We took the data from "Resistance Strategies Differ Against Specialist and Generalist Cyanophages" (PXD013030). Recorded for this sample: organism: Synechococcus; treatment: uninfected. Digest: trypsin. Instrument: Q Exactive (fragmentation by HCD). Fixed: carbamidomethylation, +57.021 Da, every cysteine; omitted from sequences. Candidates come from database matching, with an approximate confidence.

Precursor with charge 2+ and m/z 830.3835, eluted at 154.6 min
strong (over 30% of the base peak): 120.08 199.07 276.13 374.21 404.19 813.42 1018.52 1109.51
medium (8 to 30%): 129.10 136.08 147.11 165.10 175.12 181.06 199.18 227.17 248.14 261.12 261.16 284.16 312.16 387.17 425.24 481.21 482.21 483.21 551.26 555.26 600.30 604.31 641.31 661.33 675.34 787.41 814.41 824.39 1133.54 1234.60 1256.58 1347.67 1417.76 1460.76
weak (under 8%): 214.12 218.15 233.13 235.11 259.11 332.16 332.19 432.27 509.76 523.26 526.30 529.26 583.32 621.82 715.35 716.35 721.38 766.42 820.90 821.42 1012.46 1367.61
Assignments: none
Best candidate: unknown